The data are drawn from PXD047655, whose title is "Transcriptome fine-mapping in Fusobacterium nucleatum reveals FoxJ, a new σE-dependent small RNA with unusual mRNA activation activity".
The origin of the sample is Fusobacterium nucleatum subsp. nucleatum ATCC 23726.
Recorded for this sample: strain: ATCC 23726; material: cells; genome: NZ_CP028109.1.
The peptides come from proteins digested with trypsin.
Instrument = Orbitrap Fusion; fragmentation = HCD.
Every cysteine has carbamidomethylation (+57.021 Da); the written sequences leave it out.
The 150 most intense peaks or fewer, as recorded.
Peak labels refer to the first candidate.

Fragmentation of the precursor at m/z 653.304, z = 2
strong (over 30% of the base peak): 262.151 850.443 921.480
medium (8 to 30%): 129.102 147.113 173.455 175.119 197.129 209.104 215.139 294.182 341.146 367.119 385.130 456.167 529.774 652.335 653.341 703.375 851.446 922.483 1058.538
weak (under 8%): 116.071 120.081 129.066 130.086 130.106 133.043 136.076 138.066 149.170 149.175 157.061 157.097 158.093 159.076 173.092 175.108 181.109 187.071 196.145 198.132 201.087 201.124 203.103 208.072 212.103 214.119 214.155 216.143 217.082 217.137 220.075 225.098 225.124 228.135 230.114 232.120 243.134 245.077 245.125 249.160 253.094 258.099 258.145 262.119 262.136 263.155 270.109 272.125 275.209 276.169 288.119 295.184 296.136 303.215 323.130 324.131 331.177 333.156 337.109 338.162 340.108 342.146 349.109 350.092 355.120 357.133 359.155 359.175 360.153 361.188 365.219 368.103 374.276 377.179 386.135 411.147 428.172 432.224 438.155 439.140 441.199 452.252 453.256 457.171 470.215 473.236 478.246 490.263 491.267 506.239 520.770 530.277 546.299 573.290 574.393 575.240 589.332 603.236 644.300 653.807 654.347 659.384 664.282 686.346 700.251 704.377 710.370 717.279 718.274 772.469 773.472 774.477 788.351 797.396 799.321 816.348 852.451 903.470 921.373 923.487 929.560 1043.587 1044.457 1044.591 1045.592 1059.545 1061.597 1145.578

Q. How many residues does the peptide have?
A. Length: 11 residues.

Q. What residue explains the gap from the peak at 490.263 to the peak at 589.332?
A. The step is 99.069; valine (V) has residue mass 99.068 and matches it.

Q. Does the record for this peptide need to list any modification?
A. Modifications to report: none.

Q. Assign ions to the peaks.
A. 120.081 Imm-F, 133.043 a1, 158.093 y1-NH3, 175.119 y1, 181.109 internal HA-CO, 209.104 internal HA, 214.119 internal NV, 220.075 a2, 225.098 internal SH, 245.125 y2-NH3, 262.119 internal FN, 262.151 y2, 263.155 y2 13C, 296.136 internal SHA, 333.156 internal AFN, 357.133 a3, 360.153 y3-NH3, 361.188 internal FNV, 367.119 b3-H2O, 377.179 y3, 385.130 b3, 386.135 b3 13C, 428.172 a4, 432.224 internal AFNV, 438.155 b4-H2O, 456.167 b4, 457.171 b4 13C, 470.215 internal HAFN, 473.236 y4-NH3, 490.263 y4, 491.267 y4 13C, 520.770 y9-H2O 2+, 529.774 y9 2+, 530.277 y9 2+ 13C, 573.290 y10 2+, 575.240 a5, 589.332 y5, 603.236 b5, 644.300 parent-H2O 2+, 686.346 y6-NH3, 700.251 b6-NH3, 703.375 y6, 704.377 y6 13C, 717.279 b6, 788.351 a7, 799.321 b7-NH3, 816.348 b7, 850.443 y7, 851.446 y7 13C, 852.451 y7 13C2, 903.470 y8-H2O, 921.480 y8, 922.483 y8 13C, 923.487 y8 13C2, 1044.457 b9, 1058.538 y9, 1059.545 y9 13C, 1145.578 y10

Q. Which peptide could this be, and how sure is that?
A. {"CSHAFNVLDSR": 0.99}

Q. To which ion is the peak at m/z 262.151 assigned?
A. Assignment for m/z 262.151: y2, i.e. the last 2 residues (SR), charge 1+.

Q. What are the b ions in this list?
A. b3, b4, b5, b6, b7 and b9.

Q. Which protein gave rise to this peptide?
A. Glycine--tRNA ligase alpha subunit (glyQ, Q8RH45), residues 239 to 249.